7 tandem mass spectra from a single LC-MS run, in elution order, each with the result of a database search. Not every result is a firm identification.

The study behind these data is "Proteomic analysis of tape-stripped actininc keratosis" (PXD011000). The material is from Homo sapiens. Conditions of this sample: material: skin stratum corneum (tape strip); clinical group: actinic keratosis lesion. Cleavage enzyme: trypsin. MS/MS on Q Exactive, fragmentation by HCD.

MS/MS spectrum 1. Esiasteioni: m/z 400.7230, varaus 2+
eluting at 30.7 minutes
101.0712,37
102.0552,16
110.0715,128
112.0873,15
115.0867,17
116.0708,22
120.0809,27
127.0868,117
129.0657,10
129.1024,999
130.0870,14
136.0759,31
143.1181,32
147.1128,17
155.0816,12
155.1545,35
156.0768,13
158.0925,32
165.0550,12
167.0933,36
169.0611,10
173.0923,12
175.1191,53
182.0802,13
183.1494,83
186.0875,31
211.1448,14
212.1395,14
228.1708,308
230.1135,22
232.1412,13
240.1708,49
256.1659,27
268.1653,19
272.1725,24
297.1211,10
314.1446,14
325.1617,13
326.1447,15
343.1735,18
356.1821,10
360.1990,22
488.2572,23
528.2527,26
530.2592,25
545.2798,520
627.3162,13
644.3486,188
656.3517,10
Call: (+57.02)-VVGQQGR
Estimated confidence: 85%
Could also be: none of these, probability 15%
Interpreted peaks:
175.1191 → y1 +R
232.1412 → y2 +G
360.1990 → y3 +Q
488.2572 → y4 +Q
545.2798 → y5 +G
644.3486 → y6 +V
256.1659 → b2 +(+57.02)-VV
158.0925 → y1-17
343.1735 → y3-17
528.2527 → y5-17
627.3162 → y6-17
129.1024 → a1
228.1708 → a2
186.0875 → internal-GQ
314.1446 → internal-GQQ
101.0712 → immonium Q
112.0873 → immonium R-17

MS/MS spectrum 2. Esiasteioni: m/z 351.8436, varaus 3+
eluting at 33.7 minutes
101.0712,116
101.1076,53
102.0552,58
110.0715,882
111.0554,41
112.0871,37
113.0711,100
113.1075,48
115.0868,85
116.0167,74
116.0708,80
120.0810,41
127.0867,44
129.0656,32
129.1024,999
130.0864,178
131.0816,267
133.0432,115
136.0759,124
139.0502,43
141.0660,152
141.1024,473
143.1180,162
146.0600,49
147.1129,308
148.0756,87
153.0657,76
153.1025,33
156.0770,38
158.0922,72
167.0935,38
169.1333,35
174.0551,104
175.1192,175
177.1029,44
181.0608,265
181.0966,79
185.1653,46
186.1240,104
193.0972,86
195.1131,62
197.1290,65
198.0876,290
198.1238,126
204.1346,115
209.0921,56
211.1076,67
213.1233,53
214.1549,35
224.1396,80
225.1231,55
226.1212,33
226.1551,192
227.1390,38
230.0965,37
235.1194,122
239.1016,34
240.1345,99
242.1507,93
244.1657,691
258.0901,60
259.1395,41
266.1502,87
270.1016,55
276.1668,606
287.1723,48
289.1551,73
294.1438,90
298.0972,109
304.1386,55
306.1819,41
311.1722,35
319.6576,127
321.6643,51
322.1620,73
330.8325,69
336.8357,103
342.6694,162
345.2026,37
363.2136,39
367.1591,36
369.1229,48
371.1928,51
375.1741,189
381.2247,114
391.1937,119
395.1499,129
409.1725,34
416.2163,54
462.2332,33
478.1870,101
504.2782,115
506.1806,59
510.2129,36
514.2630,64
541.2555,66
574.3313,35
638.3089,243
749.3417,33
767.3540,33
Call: (+57.02)-TKEPC(+57.02)HPK
Estimated confidence: 70%
Could also be: none of these, probability 30%
Interpreted peaks:
147.1129 → y1 +K
244.1657 → y2 +P
381.2247 → y3 +H
541.2555 → y4 +C(+57.02)
638.3089 → y5 +P
319.6576 → y5^2+
767.3540 → y6 +E
287.1723 → b2 +(+57.02)-TK
416.2163 → b3 +E
129.1024 → y1-18
130.0864 → y1-17
226.1551 → y2-18
227.1390 → y2-17
363.2136 → y3-18
749.3417 → y6-18
375.1741 → y6-18^2+
131.0816 → a1
395.1499 → internal-PC(+57.02)H
101.1076 → immonium K
102.0552 → immonium E
110.0715 → immonium H
133.0432 → immonium C(cam)

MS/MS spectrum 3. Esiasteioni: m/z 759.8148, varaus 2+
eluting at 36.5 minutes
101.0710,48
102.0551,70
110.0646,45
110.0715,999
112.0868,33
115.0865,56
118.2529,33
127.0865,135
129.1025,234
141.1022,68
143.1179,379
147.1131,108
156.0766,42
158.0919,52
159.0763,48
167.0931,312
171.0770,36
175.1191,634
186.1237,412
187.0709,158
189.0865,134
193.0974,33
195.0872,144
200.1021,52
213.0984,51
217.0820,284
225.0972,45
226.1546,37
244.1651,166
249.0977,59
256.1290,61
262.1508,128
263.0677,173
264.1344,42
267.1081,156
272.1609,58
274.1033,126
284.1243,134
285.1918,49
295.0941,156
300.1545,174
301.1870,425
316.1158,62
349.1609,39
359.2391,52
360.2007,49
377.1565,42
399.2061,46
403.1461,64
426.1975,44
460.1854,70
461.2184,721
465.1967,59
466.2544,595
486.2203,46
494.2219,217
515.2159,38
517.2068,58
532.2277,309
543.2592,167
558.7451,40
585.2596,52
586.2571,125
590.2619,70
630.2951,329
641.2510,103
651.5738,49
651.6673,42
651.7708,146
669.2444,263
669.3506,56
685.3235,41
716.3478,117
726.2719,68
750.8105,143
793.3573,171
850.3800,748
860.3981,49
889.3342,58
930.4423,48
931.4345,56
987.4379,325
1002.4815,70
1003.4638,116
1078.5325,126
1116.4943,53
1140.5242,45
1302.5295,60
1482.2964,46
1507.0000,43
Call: SEGEEHGYSSGHSR
Estimated confidence: 99%
Could also be: none in contention
Interpreted peaks:
175.1191 → y1 +R
262.1508 → y2 +S
399.2061 → y3 +H
543.2592 → y5 +SG
630.2951 → y6 +S
793.3573 → y7 +Y
850.3800 → y8 +G
987.4379 → y9 +H
494.2219 → y9^2+
558.7451 → y10^2+ +E
651.7708 → y12^2+ +GE
217.0820 → b2 +SE
274.1033 → b3 +G
403.1461 → b4 +E
669.2444 → b6 +EH
726.2719 → b7 +G
889.3342 → b8 +Y
158.0919 → y1-17
189.0865 → a2
641.2510 → a6
750.8105 → parent-18^2+
159.0763 → internal-EG-28
167.0931 → internal-HG-28
187.0709 → internal-EG
195.0872 → internal-HG
225.0972 → internal-HS
249.0977 → internal-EH-18
267.1081 → internal-EH
316.1158 → internal-EGE
102.0551 → immonium E
110.0715 → immonium H
112.0868 → immonium R-17

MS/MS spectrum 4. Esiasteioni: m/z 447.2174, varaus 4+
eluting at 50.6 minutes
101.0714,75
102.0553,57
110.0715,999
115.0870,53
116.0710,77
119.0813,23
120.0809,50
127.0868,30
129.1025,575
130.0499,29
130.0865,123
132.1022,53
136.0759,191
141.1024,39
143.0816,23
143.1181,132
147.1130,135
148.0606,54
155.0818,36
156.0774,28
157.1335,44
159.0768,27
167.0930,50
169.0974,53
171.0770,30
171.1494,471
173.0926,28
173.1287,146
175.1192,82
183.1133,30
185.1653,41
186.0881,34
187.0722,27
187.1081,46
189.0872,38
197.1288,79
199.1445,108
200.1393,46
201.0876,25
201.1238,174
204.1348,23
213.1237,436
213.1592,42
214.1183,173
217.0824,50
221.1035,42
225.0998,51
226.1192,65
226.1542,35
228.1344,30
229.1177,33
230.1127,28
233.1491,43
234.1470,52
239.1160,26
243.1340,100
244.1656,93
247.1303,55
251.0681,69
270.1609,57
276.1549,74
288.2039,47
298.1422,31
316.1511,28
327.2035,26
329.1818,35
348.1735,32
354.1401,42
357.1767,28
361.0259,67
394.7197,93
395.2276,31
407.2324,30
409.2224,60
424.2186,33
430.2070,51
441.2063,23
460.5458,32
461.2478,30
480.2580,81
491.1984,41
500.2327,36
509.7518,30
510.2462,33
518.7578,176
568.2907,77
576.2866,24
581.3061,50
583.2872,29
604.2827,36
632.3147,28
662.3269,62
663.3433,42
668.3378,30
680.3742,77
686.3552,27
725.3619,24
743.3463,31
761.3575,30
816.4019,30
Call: HSEHIHTQAGSH(+57.02)YPK
Estimated confidence: 55%
Could also be: none of these, probability 45%
Interpreted peaks:
147.1130 → y1 +K
244.1656 → y2 +P
407.2324 → y3 +Y
816.4019 → y7
225.0998 → b2 +HS
354.1401 → b3 +E
491.1984 → b4 +H
604.2827 → b5 +I
460.5458 → b12^3+
129.1025 → y1-18
130.0865 → y1-17
226.1542 → y2-18
576.2866 → a5
480.2580 → internal-IHTQ
101.0714 → immonium Q
102.0553 → immonium E
110.0715 → immonium H
136.0759 → immonium Y

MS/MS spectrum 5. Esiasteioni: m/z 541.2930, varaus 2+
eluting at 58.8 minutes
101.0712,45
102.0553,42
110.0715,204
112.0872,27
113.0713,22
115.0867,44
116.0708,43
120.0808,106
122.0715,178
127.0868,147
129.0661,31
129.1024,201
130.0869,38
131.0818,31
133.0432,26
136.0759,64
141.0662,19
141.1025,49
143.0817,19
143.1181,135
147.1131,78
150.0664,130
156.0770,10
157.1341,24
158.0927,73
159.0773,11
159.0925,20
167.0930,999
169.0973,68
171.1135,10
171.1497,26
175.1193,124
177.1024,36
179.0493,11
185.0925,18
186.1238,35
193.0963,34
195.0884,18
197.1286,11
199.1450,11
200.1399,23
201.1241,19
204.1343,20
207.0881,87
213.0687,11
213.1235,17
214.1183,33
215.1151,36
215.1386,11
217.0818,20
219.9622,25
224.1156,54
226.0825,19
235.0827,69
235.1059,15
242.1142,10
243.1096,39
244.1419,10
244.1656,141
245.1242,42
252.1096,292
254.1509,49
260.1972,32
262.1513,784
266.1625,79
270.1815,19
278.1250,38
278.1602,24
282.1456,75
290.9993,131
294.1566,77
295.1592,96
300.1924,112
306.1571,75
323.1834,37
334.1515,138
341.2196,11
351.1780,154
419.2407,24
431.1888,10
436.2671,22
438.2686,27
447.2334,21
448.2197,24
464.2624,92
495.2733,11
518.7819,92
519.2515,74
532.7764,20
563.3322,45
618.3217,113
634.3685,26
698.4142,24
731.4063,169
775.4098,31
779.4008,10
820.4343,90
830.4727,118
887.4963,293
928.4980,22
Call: (+57.02)-HGVIVAADSR
Estimated confidence: 70%
Could also be: H(+57.02)GVIVAADSR, probability 20%
Too few site-determining ions to place the modification firmly.
Interpreted peaks for the leading candidate:
175.1193 → y1 +R
262.1513 → y2 +S
448.2197 → y4 +AD
519.2515 → y5 +A
618.3217 → y6 +V
731.4063 → y7 +I
830.4727 → y8 +V
887.4963 → y9 +G
195.0884 → b1 +(+57.02)-H
252.1096 → b2 +G
351.1780 → b3 +V
464.2624 → b4 +I
563.3322 → b5 +V
634.3685 → b6 +A
820.4343 → b8 +AD
158.0927 → y1-17
244.1419 → y2-18
245.1242 → y2-17
431.1888 → y4-17
167.0930 → a1
224.1156 → a2
323.1834 → a3
436.2671 → a4
532.7764 → parent-17^2+
115.0867 → internal-AA-28
143.0817 → internal-AA
143.1181 → internal-VA-28
171.1135 → internal-VA
270.1815 → internal-GVI
110.0715 → immonium H
112.0872 → immonium R-17

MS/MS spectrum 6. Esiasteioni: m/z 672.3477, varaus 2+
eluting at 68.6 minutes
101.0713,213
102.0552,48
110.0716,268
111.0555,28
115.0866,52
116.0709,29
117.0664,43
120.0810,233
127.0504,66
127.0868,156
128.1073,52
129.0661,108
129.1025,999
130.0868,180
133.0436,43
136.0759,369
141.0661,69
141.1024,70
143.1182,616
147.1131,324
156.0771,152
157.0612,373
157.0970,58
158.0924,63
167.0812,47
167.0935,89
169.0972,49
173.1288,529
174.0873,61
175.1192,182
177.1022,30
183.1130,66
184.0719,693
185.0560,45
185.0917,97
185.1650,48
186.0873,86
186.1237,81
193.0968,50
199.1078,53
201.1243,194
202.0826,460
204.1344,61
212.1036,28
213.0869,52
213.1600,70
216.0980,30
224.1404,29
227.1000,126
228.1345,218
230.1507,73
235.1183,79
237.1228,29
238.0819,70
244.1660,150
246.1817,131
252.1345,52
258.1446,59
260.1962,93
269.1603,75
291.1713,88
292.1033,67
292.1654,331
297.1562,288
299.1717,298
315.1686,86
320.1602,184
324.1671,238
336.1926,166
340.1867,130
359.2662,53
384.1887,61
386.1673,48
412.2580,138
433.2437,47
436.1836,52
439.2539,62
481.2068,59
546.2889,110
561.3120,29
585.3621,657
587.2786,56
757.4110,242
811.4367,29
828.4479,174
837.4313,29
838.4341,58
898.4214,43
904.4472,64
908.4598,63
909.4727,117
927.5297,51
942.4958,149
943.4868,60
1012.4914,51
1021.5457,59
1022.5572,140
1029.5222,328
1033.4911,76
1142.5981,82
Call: (+57.02)-GSLSNAGDPEIVK
Estimated confidence: 70%
Could also be: none of these, probability 30%
Interpreted peaks:
147.1131 → y1 +K
246.1817 → y2 +V
359.2662 → y3 +I
585.3621 → y5 +PE
757.4110 → y7 +GD
828.4479 → y8 +A
942.4958 → y9 +N
1029.5222 → y10 +S
1142.5981 → y11 +L
202.0826 → b2 +(+57.02)-GS
315.1686 → b3 +L
587.2786 → b6 +SNA
129.1025 → y1-18
130.0868 → y1-17
1012.4914 → y10-17
184.0719 → b2-18
297.1562 → b3-18
384.1887 → b4-18
174.0873 → a2
340.1867 → internal-PEI
439.2539 → internal-PEIV
102.0552 → immonium E

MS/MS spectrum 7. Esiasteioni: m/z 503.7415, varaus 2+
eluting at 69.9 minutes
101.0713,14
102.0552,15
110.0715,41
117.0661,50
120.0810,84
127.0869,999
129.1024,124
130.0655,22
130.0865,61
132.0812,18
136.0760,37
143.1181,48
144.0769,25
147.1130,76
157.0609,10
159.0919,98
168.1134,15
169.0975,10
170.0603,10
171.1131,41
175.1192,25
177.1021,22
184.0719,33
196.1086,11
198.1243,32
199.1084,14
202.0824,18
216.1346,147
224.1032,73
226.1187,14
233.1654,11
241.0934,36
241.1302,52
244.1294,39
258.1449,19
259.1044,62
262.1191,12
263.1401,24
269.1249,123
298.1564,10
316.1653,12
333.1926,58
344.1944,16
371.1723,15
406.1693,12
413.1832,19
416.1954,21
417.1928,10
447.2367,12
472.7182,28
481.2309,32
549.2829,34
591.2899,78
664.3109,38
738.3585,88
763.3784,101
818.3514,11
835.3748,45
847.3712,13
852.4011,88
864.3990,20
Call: (+57.02)-PNFSGNWK
Estimated confidence: 85%
Could also be: none of these, probability 15%
Interpreted peaks:
147.1130 → y1 +K
333.1926 → y2 +W
447.2367 → y3 +N
591.2899 → y5 +SG
738.3585 → y6 +F
852.4011 → y7 +N
269.1249 → b2 +(+57.02)-PN
416.1954 → b3 +F
129.1024 → y1-18
130.0865 → y1-17
316.1653 → y2-17
835.3748 → y7-17
127.0869 → a1
241.1302 → a2
241.0934 → internal-SGN-18
259.1044 → internal-SGN
262.1191 → internal-NF
120.0810 → immonium F
159.0919 → immonium W